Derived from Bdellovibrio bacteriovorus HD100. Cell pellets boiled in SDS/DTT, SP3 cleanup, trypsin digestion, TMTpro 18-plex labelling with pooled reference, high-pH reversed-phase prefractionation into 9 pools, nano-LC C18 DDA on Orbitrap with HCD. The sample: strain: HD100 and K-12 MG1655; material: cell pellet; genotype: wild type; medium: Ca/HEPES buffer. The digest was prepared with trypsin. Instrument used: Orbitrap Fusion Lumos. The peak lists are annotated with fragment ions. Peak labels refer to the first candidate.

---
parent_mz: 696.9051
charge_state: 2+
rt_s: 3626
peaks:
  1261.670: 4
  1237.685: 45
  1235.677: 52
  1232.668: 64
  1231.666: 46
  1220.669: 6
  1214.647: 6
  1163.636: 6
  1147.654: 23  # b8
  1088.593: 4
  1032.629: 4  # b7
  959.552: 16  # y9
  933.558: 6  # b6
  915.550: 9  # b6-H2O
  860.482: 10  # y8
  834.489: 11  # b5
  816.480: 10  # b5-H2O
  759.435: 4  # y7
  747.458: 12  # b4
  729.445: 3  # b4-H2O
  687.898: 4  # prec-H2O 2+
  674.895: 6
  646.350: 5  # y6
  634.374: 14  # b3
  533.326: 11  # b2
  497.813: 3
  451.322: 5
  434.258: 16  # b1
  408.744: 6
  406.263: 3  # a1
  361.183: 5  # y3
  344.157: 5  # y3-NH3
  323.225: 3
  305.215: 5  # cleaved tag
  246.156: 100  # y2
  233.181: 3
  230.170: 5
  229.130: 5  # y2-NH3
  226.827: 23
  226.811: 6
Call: [+304.2071]-EVTISVVDAR (near certain, 99%)
PTMs: a TMTpro tag on the N-terminus
Molecular formula: C54[13C]7H106N14[15N]2O20
Calculated monoisotopic mass: 1391.7945 Da
Mass error: +0.8 ppm
Cleavages seen: 8 of 9
From protein: Lipoprotein (Bd1443, Q6MN20)
Position in protein: 48-57
Stretches of unproven order: A9-R10